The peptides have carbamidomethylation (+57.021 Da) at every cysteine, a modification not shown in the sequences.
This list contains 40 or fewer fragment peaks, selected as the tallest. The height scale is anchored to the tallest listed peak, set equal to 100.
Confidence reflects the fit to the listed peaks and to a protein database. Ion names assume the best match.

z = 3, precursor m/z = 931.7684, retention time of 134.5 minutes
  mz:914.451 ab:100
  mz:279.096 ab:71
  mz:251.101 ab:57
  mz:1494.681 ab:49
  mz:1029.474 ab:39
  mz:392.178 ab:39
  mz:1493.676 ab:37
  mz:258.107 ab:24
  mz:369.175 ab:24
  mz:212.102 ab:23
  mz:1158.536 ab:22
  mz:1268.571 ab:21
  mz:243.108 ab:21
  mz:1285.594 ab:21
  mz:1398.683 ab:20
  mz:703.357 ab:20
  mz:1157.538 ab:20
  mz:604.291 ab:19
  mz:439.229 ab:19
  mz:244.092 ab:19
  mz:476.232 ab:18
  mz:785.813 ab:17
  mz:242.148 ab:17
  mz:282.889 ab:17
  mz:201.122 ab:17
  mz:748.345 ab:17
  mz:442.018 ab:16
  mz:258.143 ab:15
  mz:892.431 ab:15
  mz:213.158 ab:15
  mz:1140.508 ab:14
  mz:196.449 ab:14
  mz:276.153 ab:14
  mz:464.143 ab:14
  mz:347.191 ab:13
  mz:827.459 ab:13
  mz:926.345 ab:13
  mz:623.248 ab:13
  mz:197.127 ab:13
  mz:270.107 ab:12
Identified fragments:
276.153  y2 +EK
347.191  y3 +A
476.232  y4 +E
604.291  y5 +Q
703.357  y6 +V
914.451  y8 +PN
1029.474  y9 +D
1157.538  y10 +Q
1285.594  y11 +Q
1398.683  y12 +L
279.096  b2 +DY
392.178  b3 +L
623.248  b5 +AC
926.345  b8 +STD
258.143  y2-H2O
1140.508  y10-NH3
1268.571  y11-NH3
251.101  a2
212.102  internal PN
213.158  internal VL
242.148  internal LQ
244.092  internal QD
258.107  internal QE
439.229  internal PNVQ
464.143  internal CSTD
1158.536  y10 13C
First choice: DYLACSTDLQEVLQQDPNVQEAEK - very strong, 99%
PTMs: only the fixed ones | Error: +0.8 ppm | Share of listed intensity explained: 71% | Cleavages seen: 14 of 23 | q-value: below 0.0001 | From protein: Sperm associated antigen 1 (SPAG1, A0A671VBE9) | Residues: 800-823 | Stretches of unproven order: D1-Y2, A4-C5, S6-D8, L9-V12, P17-N18, E23-K24

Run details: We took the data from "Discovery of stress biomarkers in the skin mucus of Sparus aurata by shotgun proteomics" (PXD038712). Organism: Sparus aurata. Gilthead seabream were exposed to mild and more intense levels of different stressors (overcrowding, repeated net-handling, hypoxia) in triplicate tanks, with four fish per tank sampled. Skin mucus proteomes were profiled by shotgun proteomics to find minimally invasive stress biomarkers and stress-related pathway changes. Conditions of this sample: material: skin mucus; treatment: hypoxia. The proteins underwent trypsin digestion. What were the spectra measured on? Q Exactive.